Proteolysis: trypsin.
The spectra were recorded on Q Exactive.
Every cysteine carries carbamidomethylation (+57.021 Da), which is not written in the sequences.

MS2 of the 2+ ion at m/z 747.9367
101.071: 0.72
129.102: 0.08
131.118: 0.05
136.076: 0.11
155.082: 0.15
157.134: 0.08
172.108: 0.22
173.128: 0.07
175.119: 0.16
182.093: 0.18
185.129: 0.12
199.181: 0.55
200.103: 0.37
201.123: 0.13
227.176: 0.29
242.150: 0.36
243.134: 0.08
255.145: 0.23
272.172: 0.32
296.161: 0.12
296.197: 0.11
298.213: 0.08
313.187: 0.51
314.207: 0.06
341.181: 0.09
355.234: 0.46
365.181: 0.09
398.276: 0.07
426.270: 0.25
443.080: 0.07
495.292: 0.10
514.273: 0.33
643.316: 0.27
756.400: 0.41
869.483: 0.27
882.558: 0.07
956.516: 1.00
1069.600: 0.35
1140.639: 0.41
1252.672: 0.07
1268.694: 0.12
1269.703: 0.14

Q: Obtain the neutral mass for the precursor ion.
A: It comes to 1493.859 Da, via (m/z − 1.00728) × 2.

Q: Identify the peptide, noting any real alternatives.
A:
* ILQAISILENQPR (confidence 99%)

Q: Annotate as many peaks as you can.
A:
| m/z | ion |
|---|---|
| 101.071 | Q immonium |
| 157.134 | int(AI-CO) |
| 172.108 | int(QA-CO) |
| 173.128 | int(IS-CO) |
| 175.119 | y1 |
| 185.129 | int(AI) |
| 199.181 | a2 |
| 200.103 | int(QA) |
| 201.123 | int(IS) |
| 227.176 | b2 |
| 242.150 | int(LQ) |
| 243.134 | int(LE) |
| 255.145 | y2-NH3 |
| 272.172 | y2 |
| 296.197 | int(ISI-H2O) |
| 313.187 | int(LQA) |
| 314.207 | int(ISI) |
| 355.234 | b3 |
| 398.276 | a4 |
| 426.270 | b4 |
| 514.273 | y4 |
| 643.316 | y5 |
| 756.400 | y6 |
| 869.483 | y7 |
| 956.516 | y8 |
| 1069.600 | y9 |
| 1140.639 | y10 |
| 1268.694 | y11 |
| 1269.703 | y11 M+1 |

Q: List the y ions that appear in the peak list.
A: y1, y2, y4, y5, y6, y7, y8, y9, y10 and y11.

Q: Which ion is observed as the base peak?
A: The peak at m/z 956.516 belongs to y8, i.e. the last 8 residues (SILENQPR), charge 1+.

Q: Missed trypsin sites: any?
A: No missed sites.